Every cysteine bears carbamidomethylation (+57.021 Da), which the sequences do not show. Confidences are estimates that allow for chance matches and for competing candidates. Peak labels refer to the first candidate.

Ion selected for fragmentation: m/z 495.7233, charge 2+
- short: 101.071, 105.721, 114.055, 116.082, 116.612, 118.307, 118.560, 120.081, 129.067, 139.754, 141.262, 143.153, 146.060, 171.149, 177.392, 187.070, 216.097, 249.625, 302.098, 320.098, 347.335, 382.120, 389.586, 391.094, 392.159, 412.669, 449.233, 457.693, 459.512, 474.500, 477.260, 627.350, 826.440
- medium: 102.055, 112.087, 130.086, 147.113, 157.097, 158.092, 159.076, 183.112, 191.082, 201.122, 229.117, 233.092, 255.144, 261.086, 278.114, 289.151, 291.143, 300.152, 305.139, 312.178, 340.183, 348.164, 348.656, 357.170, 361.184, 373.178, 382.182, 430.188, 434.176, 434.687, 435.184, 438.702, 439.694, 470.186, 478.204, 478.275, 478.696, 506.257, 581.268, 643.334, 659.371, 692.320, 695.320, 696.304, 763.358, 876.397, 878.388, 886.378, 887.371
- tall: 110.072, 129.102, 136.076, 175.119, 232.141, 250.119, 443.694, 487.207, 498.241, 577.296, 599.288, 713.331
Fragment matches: a2 250.119, y6 713.331, y1 175.119, imm. Y 136.076, y5 599.288, imm. H 110.072, y4 498.241, precursor-NH3^2+ 487.207, y2 232.141, y3 361.184, b2 278.114, y7^2+ 438.702, y6-NH3 696.304, y6^2+ 357.170, y6-NH3^2+ 348.656, y5-H2O^2+ 291.143, y6-H2O 695.320, y6-H2O^2+ 348.164, y7-NH3^2+ 430.188, y1-NH3 158.092, y5^2+ 300.152, internal EG-CO 159.076, imm. R-NH3 112.087, imm. E 102.055, b2-NH3 261.086, y7 876.397, b3 392.159, internal EG 187.070, y4^2+ 249.625, internal NT 216.097
Sequence: NYNTHEGR (firm)
PTMs: none; Molecular formula: C40H59N15O15; Explained intensity: 47%; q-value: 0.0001; Precursor neutral mass: 989.432 Da; Order taken from the database: none

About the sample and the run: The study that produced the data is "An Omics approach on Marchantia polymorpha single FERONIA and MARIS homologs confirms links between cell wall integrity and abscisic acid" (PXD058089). Source organism: Marchantia polymorpha. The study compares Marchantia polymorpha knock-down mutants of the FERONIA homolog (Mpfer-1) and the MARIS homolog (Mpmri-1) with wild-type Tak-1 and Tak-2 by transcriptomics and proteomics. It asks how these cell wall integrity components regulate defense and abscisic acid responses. Sample conditions: run type: fraction series; material: thallus with rhizoids; pooled conditions: Tak-1, Tak-2, Mpfer-1, Mpmri-1; extract: strong cation exchange fractionation; fraction: SCX fraction 8. The digest was prepared with trypsin. Spectra were recorded on Q Exactive Plus using HCD fragmentation.